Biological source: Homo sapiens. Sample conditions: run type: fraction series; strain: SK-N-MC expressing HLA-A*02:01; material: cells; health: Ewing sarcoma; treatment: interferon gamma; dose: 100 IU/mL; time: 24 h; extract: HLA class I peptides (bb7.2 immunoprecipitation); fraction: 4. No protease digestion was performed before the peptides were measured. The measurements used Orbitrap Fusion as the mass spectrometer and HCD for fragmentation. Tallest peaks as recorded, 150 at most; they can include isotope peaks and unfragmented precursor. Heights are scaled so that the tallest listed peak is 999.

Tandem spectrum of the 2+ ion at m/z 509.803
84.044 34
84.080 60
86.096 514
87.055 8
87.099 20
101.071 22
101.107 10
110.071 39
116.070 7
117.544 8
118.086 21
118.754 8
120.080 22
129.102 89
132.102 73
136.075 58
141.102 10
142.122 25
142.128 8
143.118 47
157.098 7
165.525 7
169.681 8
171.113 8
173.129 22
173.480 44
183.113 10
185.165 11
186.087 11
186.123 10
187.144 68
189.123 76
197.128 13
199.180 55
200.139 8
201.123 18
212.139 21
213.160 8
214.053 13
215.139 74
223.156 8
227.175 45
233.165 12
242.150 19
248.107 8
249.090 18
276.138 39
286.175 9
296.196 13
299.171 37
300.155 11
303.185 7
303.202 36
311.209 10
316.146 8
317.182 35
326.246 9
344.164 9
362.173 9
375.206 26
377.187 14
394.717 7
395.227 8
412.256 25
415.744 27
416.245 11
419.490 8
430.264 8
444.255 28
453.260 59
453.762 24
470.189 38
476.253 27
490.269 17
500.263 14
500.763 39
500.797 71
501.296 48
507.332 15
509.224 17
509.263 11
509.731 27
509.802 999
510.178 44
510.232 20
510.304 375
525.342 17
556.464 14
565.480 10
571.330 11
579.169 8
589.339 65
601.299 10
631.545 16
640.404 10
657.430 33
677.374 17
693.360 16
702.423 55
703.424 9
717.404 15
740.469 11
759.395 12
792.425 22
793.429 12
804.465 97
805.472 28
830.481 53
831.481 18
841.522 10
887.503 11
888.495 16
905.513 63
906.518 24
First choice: ITM(ox)KVIQGL [0.99]
Mods: oxidation on M3 | Theoretical neutral mass: 1017.5893 Da | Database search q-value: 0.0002 | Taxon: Homo sapiens | Precursor neutral mass: 1017.591 Da | Stretches of unproven order: none
Fragment ions:
* 509.80 = parent++
* 86.10 = Imm-L/I
* 510.30 = parent++ isotope
* 804.47 = y7
* 189.12 = y2
* 215.14 = b2
* 132.10 = y1
* 500.80 = parent-H2O++
* 187.14 = a2
* 589.34 = b5
* 905.51 = y8
* 84.08 = Imm-K-NH3
* 453.26 = y8++
* 702.42 = b6
* 830.48 = b7
* 501.30 = parent-H2O++ isotope
* 276.14 = int(M(ox)K)
* 299.17 = y3-H2O
* 317.18 = y3
* 84.04 = Imm-Q-NH3
* 657.43 = y6
* 444.26 = b8++
* 805.47 = y7 isotope
* 415.74 = b7++
* 476.25 = int(TM(ox)KV)
* 375.21 = int(M(ox)KV)
* 412.26 = y4-H2O
* 453.76 = y8++ isotope
* 906.52 = y8 isotope
* 101.07 = Imm-Q
* 87.10 = Imm-L/I isotope
* 242.15 = int(IQ)
* 249.09 = int(TM(ox))
* 831.48 = b7 isotope
* 525.34 = b5-CH4SO
* 490.27 = b4
* 377.19 = int(TM(ox)K)
* 197.13 = b2-H2O
* 571.33 = b5-H2O
* 300.16 = y3-NH3
* 740.47 = y7-CH4SO
* 185.17 = int(VI-CO)
* 416.25 = b7++ isotope
* 887.50 = b8
* 186.09 = int(QG)
* 640.40 = y6-NH3
* 101.11 = Imm-K
* 344.16 = b3-H2O
* 362.17 = b3
* 703.42 = b6 isotope
* 171.11 = y2-H2O
* 430.26 = y4
* 213.16 = int(VI)